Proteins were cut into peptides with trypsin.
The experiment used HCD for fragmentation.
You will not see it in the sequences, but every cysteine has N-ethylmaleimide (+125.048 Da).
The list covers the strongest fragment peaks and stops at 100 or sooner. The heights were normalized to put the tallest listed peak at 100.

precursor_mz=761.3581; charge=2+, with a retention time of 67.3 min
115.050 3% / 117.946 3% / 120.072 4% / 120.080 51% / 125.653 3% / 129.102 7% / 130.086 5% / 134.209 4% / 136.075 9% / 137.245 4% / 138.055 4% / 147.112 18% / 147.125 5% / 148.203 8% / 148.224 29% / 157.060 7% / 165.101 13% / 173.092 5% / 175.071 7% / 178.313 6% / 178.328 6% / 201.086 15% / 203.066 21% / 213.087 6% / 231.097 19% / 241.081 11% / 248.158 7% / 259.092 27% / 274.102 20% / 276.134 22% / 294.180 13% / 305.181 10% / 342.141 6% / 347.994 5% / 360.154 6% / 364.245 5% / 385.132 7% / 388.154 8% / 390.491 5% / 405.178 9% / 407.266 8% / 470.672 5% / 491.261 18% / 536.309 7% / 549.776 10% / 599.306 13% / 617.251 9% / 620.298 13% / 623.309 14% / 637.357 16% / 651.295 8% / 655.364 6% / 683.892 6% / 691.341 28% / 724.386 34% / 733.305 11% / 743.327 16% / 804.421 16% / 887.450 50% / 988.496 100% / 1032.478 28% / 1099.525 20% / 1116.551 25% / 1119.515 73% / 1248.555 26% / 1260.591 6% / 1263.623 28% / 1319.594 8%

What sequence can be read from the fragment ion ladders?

The neutral mass calculated from the precursor m/z 761.3581 and charge 2+ is 1520.702 Da.

y ions, from the C-terminus, starting at water plus a proton (19.018):
y1 147.112: +128.094 = K
y2 294.180: +147.068 = F
y3 407.266: +113.086 = L/I
y4 536.309: +129.043 = E
y5 637.357: +101.048 = T
y6 724.386: +87.029 = S
y7 887.450: +163.064 = Y
y8 988.496: +101.046 = T
y9 1116.551: +128.055 = Q
y10 1263.623: +147.072 = F
Delta mass, final y ion to intact peptide (MH+): 258.09 = perhaps E + E

What the steps support is {258.09}FQTYSTELFK; they leave the rest open. Each L may be isoleucine.

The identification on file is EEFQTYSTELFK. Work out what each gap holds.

258.09: EE, 258.085 by calculation
Calculated mass 1520.703 Da; observed 1520.702 Da.

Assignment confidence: 99%
Annotated peaks: 120.08 imm F; 129.10 y1-H2O; 130.09 y1-NH3; 136.08 imm Y; 147.11 y1; 231.10 a2; 241.08 b2-H2O; 259.09 b2; 276.13 FQ internal; 294.18 y2; 388.15 b3-H2O; 405.18 EFQ internal; 407.27 y3; 536.31 y4; 549.78 y9-H2O++; 617.25 b5-H2O; 623.31 y10-H2O++; 637.36 y5; 724.39 y6; 887.45 y7; 988.50 y8; 1099.53 y9-NH3; 1116.55 y9; 1263.62 y10
Likely interfering peptide: SDAESCLAEWGTK (2+), giving 203.07 b2; 248.16 y2; 274.10 b3; 305.18 y3; 491.26 y4; 620.30 y5; 691.34 y6; 804.42 y7; 1032.48 y8; 1119.52 y9; 1248.56 y10; 1319.59 y11